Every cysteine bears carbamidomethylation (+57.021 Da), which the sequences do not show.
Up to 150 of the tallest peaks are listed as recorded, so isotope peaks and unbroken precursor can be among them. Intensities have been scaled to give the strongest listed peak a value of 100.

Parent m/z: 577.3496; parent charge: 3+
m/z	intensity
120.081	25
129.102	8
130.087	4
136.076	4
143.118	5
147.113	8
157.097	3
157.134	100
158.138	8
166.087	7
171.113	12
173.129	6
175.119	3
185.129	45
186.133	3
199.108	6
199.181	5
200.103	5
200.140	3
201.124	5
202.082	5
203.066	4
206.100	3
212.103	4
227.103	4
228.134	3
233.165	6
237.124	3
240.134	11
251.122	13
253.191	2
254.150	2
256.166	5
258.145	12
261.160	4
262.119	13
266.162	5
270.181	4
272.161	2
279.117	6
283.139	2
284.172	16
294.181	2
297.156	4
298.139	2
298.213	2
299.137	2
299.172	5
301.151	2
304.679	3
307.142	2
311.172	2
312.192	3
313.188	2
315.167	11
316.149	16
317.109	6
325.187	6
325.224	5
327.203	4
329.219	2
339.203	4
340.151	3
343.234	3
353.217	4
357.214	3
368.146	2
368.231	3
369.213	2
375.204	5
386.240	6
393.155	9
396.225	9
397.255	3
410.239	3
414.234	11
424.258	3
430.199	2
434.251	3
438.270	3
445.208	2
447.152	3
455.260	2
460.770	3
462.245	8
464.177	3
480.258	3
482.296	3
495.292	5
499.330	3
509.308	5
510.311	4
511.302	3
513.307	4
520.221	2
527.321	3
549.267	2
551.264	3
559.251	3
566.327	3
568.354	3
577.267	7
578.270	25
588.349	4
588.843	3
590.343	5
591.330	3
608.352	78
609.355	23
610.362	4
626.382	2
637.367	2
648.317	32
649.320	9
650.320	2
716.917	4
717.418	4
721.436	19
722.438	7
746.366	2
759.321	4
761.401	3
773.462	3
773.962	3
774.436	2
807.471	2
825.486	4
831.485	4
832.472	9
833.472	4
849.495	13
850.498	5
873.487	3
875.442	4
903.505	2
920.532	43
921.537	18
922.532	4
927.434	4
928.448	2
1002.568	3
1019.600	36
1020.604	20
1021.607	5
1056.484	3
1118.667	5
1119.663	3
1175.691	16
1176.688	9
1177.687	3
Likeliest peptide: AIIGSIGVVAQIPNIHK
Estimated confidence: very high, 99%
Close rivals: none found
Molecular formula: C79H136N22O21
Theoretical neutral mass: 1729.0250 Da
Precursor error: +1.1 ppm
Share of listed intensity explained: 63%
From protein: Protease SohB (sohB, A0A6L9JRQ3)
Location: 195-211
Organism: Photorhabdus laumondii
Observed mass: 1729.027 Da
Termini: one end was not made by the enzyme
Residues the ladder does not order: A1-I2, G4-I6
Explained peaks: 129.102 [y1-H2O], 130.087 [y1-NH3], 143.118 [internal IG-CO], 147.113 [y1], 157.097 [internal GV], 157.134 [a2], 158.138 [a2+i], 171.113 [internal IG], 173.129 [internal SI-CO], 185.129 [b2], 186.133 [b2+i], 200.103 [internal AQ], 200.140 [internal NI-CO], 201.124 [internal SI], 212.103 [internal PN], 228.134 [internal NI], 240.134 [internal IGS-H2O], 256.166 [internal GVV], 258.145 [internal IGS], 266.162 [y2-H2O], 270.181 [internal IGV], 284.172 [y2], 298.213 [b3], 299.172 [internal VAQ], 304.679 [y5^2], 313.188 [internal AQI], 315.167 [internal GSIG], 325.187 [internal IPN], 327.203 [internal GVVA], 339.203 [internal QIP], 357.214 [internal SIGV], 397.255 [y3], 410.239 [internal AQIP], 424.258 [b5-H2O], 438.270 [internal IPNI], 460.770 [y8^2], 462.245 [internal PNIH], 511.302 [y4], 588.349 [y11^2], 588.843 [y11^2+i], 591.330 [y5-NH3], 608.352 [y5], 609.355 [y5+i], 610.362 [y5+2i], 716.917 [y14^2], 717.418 [y14^2+i], 721.436 [y6], 722.438 [y6+i], 773.462 [y15^2], 773.962 [y15^2+i], 832.472 [y7-NH3], 833.472 [y7-NH3+i], 849.495 [y7], 850.498 [y7+i], 903.505 [y8-NH3], 920.532 [y8], 921.537 [y8+i], 922.532 [y8+2i], 1002.568 [y9-NH3], 1019.600 [y9], 1020.604 [y9+i], 1021.607 [y9+2i], 1118.667 [y10], 1119.663 [y10+i], 1175.691 [y11], 1176.688 [y11+i], 1177.687 [y11+2i]

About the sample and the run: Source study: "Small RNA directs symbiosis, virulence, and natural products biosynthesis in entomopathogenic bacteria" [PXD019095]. The sample was obtained from Photorhabdus laumondii. Proteins were digested with trypsin. MS instrument: Q Exactive.